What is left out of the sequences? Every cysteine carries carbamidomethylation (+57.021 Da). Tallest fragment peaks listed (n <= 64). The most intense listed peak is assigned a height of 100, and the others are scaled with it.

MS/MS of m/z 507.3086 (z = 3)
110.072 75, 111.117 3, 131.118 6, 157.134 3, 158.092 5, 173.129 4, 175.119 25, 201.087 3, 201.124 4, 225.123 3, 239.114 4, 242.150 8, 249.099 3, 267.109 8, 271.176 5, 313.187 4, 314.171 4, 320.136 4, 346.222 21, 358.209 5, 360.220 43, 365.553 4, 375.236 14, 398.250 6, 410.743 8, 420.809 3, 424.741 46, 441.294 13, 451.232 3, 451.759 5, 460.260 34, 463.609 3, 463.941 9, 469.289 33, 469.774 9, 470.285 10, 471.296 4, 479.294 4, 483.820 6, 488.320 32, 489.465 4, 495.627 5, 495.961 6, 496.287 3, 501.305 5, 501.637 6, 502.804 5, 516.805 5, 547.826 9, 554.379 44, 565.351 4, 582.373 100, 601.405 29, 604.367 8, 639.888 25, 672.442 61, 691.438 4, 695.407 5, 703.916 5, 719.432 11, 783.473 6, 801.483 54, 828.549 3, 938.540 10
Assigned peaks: 175.119 [y1 +R], 375.236 [y3 +SI], 488.320 [y4 +L], 601.405 [y5 +I], 672.442 [y6 +A], 801.483 [y7 +E], 938.540 [y8 +H], 469.774 [y8^2+], 398.250 [b3 +RLQ], 469.289 [b4 +A], 582.373 [b5 +L], 719.432 [b6 +H], 360.220 [b6^2+], 424.741 [b7^2+ +E], 460.260 [b8^2+ +A], 516.805 [b9^2+ +I], 158.092 [y1-NH3], 271.176 [y2-NH3], 358.209 [y3-NH3], 471.296 [y4-NH3], 783.473 [y7-H2O], 565.351 [b5-NH3], 441.294 [a4], 554.379 [a5], 691.438 [a6], 501.305 [parent-H2O^3+], 501.637 [parent-NH3^3+], 173.129 [internal-LS-CO], 201.087 [internal-EA], 201.124 [internal-LS], 239.114 [internal-HE-CO], 242.150 [internal-LQ], 249.099 [internal-HE-H2O], 267.109 [internal-HE], 313.187 [internal-LQA], 314.171 [internal-EAI], 451.232 [internal-ALHE], 110.072 [immonium H]
Putative peptide: RLQALHEAILSIR
Reliability: secure
Modifications: none; Explained intensity: 81%; Protein match: Oxysterol-binding protein-related protein 5 (OSBPL5, Q9H0X9); Organism: Homo sapiens; Measured neutral mass: 1518.904 Da

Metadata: Sample source (organism): Homo sapiens. enzyme=trypsin. MS2 fragmentation method: HCD.